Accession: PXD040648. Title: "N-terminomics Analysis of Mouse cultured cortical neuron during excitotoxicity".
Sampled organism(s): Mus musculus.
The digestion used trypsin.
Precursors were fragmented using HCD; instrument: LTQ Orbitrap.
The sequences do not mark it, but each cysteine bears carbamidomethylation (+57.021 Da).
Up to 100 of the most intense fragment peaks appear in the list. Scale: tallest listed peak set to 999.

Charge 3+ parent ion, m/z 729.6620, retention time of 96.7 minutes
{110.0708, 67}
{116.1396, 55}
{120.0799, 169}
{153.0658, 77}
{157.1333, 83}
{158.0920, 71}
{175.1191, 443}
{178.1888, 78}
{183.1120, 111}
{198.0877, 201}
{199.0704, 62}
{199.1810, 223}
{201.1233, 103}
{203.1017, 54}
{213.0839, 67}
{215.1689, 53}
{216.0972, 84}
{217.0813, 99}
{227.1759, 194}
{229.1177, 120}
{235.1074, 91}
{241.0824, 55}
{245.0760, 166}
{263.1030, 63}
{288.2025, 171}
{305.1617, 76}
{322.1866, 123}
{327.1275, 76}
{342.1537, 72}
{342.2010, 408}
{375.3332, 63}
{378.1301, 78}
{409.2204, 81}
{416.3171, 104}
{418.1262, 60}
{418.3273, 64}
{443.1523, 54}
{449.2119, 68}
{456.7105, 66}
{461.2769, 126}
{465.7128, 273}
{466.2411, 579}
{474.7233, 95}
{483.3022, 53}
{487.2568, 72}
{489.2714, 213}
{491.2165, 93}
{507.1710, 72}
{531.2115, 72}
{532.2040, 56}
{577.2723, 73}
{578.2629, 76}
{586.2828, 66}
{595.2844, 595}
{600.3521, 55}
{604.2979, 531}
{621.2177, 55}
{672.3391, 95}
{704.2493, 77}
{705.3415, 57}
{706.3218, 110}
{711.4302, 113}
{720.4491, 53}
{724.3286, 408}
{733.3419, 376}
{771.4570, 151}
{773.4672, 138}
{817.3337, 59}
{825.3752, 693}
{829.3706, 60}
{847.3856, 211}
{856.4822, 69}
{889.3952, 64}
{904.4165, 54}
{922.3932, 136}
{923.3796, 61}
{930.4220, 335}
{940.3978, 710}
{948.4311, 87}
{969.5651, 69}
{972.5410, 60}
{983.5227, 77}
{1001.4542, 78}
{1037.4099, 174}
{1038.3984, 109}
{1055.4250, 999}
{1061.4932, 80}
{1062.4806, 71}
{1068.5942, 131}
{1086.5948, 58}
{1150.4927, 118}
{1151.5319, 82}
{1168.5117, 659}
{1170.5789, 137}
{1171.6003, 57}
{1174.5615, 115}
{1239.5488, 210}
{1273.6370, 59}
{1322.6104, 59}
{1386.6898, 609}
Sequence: no confident match
Measured neutral mass: 2185.964 Da